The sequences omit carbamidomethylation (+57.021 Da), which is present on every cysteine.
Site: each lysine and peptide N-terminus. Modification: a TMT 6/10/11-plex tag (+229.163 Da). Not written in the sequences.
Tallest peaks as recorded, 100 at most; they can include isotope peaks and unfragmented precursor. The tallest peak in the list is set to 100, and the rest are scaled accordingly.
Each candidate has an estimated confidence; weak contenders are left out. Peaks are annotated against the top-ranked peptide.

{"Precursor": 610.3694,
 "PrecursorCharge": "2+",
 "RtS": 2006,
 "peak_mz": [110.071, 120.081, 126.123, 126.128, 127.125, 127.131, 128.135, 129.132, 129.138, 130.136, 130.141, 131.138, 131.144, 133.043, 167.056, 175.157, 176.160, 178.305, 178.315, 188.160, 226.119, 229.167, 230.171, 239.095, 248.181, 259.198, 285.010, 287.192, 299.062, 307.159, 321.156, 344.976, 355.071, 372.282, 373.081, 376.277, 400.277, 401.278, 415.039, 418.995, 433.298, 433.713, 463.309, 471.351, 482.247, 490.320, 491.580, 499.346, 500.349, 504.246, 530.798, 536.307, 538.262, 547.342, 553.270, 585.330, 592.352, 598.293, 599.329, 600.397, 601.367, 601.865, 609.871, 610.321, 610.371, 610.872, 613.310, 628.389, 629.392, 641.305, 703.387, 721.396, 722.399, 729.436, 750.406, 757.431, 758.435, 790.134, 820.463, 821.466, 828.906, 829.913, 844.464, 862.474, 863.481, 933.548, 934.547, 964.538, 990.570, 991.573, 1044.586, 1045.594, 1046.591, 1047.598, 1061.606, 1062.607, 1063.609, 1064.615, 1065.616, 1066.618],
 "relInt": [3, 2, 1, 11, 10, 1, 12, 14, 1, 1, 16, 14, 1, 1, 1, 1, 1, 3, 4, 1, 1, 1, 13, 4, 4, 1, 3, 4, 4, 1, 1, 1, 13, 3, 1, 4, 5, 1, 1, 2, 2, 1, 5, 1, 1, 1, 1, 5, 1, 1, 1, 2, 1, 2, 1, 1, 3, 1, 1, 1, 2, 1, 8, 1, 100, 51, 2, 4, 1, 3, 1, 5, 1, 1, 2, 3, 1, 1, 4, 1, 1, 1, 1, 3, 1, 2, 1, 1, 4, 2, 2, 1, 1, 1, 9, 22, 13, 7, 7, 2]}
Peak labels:
y1: 376.277
y2: 463.309
y3: 592.352
y4: 721.396
y5: 820.463
y6: 933.548
b1: 287.192
b2: 400.277
b3: 499.346
b4: 628.389
b5: 757.431
b6: 844.464
y4-18: 703.387
a1: 259.198
a2: 372.282
a3: 471.351
a4: 600.397
a5: 729.436
precursor-18^2: 601.367
precursor^2: 610.371
intact tag: 230.171
reporter ion: 126.123
reporter ion: 126.128
reporter ion: 127.125
reporter ion: 127.131
reporter ion: 128.135
reporter ion: 129.132
reporter ion: 129.138
reporter ion: 130.136
reporter ion: 130.141
reporter ion: 131.138
reporter ion: 131.144
b2 13C: 401.278
b3 13C: 500.349
precursor-18^2 13C: 601.865
precursor^2 13C: 610.872
b4 13C: 629.392
y4 13C: 722.399
b5 13C: 758.435
y5 13C: 821.466
y6 13C: 934.547
Best candidate: GLVEESK, probability 99%
PTMs: only the fixed ones; Chemical formula: C48[13C]8H96N10[15N]2O17; Theoretical neutral mass: 1218.7225 Da; Precursor error: +1.4 ppm; Share of listed intensity explained: 66%; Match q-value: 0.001; Observed mass: 1218.724 Da; Order not fixed by the main ion series: none

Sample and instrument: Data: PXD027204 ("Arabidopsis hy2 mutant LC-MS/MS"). Material from Arabidopsis thaliana was analysed. The sample was digested using trypsin. Acquired on Orbitrap Fusion Lumos with HCD.